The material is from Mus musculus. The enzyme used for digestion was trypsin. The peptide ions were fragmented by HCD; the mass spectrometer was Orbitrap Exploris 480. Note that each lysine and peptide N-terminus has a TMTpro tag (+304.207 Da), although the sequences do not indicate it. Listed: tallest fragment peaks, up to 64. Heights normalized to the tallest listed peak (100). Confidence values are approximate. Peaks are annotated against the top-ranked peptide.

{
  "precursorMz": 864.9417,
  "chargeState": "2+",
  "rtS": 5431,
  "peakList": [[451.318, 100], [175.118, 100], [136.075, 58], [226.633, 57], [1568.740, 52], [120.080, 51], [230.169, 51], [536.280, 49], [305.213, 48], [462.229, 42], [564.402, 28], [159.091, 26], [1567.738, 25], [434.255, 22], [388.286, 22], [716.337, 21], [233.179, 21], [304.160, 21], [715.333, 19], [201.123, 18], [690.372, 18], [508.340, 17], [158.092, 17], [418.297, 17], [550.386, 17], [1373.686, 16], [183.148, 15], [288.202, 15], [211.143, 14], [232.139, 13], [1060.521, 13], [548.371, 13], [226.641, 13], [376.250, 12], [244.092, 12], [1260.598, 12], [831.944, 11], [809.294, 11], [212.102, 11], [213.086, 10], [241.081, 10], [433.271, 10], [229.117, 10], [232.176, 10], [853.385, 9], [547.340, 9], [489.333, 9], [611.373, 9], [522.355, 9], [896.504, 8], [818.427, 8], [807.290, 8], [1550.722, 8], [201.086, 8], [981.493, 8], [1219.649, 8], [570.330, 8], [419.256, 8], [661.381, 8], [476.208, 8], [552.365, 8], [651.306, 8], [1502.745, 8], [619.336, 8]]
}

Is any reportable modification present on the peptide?
No.

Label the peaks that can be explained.
y1 (175.118), imm(F) (120.080), y4 (536.280), intact tag (305.213), b1 (434.255), y1-NH3 (158.092), y7 (853.385), b2 (547.340), y5 (651.306)

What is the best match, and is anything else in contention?
EISLEAMDFVDR
Certainty: 99%

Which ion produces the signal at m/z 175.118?
The peak at m/z 175.118 is assigned to y1, which represents the last residue (R), charge 1+.